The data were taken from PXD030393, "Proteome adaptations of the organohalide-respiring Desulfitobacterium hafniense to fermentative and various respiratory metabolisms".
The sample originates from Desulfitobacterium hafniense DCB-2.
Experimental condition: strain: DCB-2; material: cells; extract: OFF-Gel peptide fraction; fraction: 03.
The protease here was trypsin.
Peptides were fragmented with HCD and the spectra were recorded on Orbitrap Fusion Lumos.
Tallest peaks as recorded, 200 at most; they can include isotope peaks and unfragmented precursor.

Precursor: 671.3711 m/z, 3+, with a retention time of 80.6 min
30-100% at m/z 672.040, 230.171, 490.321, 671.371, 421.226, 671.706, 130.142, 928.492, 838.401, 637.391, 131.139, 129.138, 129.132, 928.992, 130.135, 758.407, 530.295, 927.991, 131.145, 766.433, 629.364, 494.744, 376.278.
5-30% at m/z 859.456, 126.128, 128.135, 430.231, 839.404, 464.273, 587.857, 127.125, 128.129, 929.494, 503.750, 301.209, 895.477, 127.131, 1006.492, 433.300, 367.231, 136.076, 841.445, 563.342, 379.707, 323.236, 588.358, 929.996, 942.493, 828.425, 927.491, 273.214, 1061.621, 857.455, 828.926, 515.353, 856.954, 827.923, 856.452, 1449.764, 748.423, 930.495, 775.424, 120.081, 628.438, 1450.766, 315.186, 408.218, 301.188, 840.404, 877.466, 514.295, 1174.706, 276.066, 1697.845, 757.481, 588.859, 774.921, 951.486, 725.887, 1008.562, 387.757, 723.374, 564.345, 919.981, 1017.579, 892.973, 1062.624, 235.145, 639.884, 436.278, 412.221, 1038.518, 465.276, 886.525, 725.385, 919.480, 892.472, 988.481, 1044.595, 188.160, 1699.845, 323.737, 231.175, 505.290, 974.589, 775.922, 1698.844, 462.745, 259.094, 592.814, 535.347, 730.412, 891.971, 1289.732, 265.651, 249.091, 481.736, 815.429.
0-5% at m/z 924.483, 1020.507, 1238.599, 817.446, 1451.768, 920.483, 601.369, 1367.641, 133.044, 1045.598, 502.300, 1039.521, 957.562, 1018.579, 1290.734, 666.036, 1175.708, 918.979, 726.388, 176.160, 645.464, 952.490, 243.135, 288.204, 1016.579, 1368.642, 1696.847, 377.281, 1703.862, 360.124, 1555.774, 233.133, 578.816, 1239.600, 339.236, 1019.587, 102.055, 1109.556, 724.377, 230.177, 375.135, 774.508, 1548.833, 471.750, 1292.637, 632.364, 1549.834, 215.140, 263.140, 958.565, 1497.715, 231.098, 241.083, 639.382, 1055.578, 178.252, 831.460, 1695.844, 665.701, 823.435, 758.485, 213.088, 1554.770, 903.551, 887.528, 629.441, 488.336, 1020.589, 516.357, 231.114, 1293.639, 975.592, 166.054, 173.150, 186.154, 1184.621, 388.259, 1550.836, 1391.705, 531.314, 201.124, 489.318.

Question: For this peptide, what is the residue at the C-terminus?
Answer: The residue is lysine (K).

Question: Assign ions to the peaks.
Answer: 376.278 -> y1, 645.464 -> y3, 323.236 -> y3++, 774.508 -> y4, 387.757 -> y4++, 903.551 -> y5, 974.589 -> y6, 1061.621 -> y7, 531.314 -> y7++, 1174.706 -> y8, 587.857 -> y8++, 1289.732 -> y9, 1449.764 -> y10, 725.385 -> y10++, 1548.833 -> y11, 774.921 -> y11++, 856.452 -> y12++, 301.209 -> b1, 464.273 -> b2, 563.342 -> b3, 723.374 -> b4, 838.401 -> b5, 951.486 -> b6, 1038.518 -> b7, 1109.556 -> b8, 1238.599 -> b9, 1367.641 -> b10, 515.353 -> y2-NH3, 628.438 -> y3-NH3, 757.481 -> y4-NH3, 886.525 -> y5-NH3, 957.562 -> y6-NH3, 1044.595 -> y7-NH3, 1020.507 -> b7-H2O, 273.214 -> a1, 436.278 -> a2, 535.347 -> a3, 665.701 -> parent-NH3+++, 671.371 -> parent+++, 375.135 -> int(VC(cam)D), 102.055 -> E immonium, 133.044 -> C(cam) immonium, 136.076 -> Y immonium, 230.171 -> cleaved tag, 126.128 -> tag reporter, 127.125 -> tag reporter, 127.131 -> tag reporter, 128.129 -> tag reporter, 128.135 -> tag reporter, 129.132 -> tag reporter, 129.138 -> tag reporter, 130.135 -> tag reporter, 130.142 -> tag reporter, 131.139 -> tag reporter, 131.145 -> tag reporter, 323.737 -> y3++ iso1, 377.281 -> y1 iso1, 388.259 -> y4++ iso1, 465.276 -> b2 iso1, 516.357 -> y2-NH3 iso1, 564.345 -> b3 iso1, 588.358 -> y8++ iso1, 588.859 -> y8++ iso2, 629.441 -> y3-NH3 iso1, 666.036 -> parent-NH3+++ iso1, 671.706 -> parent+++ iso1, 672.040 -> parent+++ iso2, 724.377 -> b4 iso1, 725.887 -> y10++ iso1, 726.388 -> y10++ iso2, 758.485 -> y4-NH3 iso1, 775.424 -> y11++ iso1, 775.922 -> y11++ iso2, 839.404 -> b5 iso1, 840.404 -> b5 iso2, 856.954 -> y12++ iso1, 857.455 -> y12++ iso2, 887.528 -> y5-NH3 iso1, 952.490 -> b6 iso1, 958.565 -> y6-NH3 iso1, 975.592 -> y6 iso1, 1039.521 -> b7 iso1, 1045.598 -> y7-NH3 iso1, 1062.624 -> y7 iso1, 1175.708 -> y8 iso1, 1239.600 -> b9 iso1, 1290.734 -> y9 iso1, 1368.642 -> b10 iso1, 1450.766 -> y10 iso1, 1451.768 -> y10 iso2, 1549.834 -> y11 iso1, 1550.836 -> y11 iso2

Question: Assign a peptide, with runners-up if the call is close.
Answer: (tmt)-AYVC(cam)DLSAEEIRK(tmt) (high)
Probable co-eluting peptide: (tmt)-HYVETM(ox)IEEFGGK(tmt), 3+, precursor 672.02. Ions: 433.300 -> y2, 490.321 -> y3, 530.295 -> b2, 629.364 -> b3, 637.391 -> y4, 758.407 -> b4, 766.433 -> y5, 859.456 -> b5, 895.477 -> y6, 1006.492 -> b6, 1008.562 -> y7